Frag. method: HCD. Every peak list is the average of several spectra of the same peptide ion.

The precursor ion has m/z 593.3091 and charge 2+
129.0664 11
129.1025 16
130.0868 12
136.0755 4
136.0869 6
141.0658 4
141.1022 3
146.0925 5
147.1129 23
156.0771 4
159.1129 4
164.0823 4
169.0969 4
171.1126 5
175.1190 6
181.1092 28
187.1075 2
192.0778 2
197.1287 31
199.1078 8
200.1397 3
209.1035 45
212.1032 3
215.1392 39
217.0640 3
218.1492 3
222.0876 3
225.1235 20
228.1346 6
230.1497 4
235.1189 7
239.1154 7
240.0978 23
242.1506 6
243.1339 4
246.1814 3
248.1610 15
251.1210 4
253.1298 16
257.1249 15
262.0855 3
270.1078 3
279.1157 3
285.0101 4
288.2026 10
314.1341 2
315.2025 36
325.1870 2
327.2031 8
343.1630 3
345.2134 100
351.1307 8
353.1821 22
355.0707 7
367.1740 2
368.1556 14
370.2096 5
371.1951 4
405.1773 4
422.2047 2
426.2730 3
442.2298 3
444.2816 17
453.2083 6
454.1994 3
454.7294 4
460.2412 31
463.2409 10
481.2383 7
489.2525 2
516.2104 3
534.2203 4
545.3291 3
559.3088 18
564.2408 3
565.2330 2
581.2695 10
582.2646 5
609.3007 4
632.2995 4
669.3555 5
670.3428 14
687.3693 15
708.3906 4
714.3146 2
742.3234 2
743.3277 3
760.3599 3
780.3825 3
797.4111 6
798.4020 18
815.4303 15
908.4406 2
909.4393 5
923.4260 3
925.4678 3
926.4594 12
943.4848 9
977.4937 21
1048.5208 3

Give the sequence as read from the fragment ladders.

The neutral mass calculated from the precursor m/z 593.3091 and charge 2+ is 1184.604 Da.

Here is the y series, read from the C-terminus and starting from water plus a proton (19.018):
y1 147.1129: +128.0951 = K
y2 248.1610: +101.0481 = T
y3 345.2134: +97.0524 = P
y4 460.2412: +115.0278 = D
y5 559.3088: +99.0676 = V
y6 687.3693: +128.0605 = Q
y7 815.4303: +128.0610 = Q
y8 943.4848: +128.0545 = Q
Last y ion to MH+: 242.13 = possibly E + L/I, or K + N (order not shown)

b series, read from the N-terminus, starting from a proton (1.007):
b2 243.1339: +242.1266 = possibly E + L/I, or K + N (order not shown)
b3 371.1951: +128.0612 = Q

Result: <gap 242.1266>QQQVDPTK, incomplete where a mass is shown.

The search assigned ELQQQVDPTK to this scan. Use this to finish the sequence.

The gap of 242.1266 is EL, calculated 242.127.
The whole peptide comes to 1184.604 Da, against 1184.604 measured.

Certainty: 0.99
Annotated peaks:
147.11 y1
248.16 y2
345.21 y3
460.24 y4
559.31 y5
687.37 y6
815.43 y7
943.48 y8
243.13 b2
371.20 b3
129.10 y1-H2O
130.09 y1-NH3
230.15 y2-H2O
327.20 y3-H2O
442.23 y4-H2O
669.36 y6-H2O
670.34 y6-NH3
797.41 y7-H2O
798.40 y7-NH3
925.47 y8-H2O
926.46 y8-NH3
463.24 y8-H2O++
225.12 b2-H2O
353.18 b3-H2O
481.24 b4-H2O
609.30 b5-H2O
215.14 a2
171.11 int. PT-CO
199.11 int. PT
200.14 int. QV-CO
228.13 int. QV
242.15 int. LQ
257.12 int. QQ
314.13 int. DPT
343.16 int. QVD
370.21 int. LQQ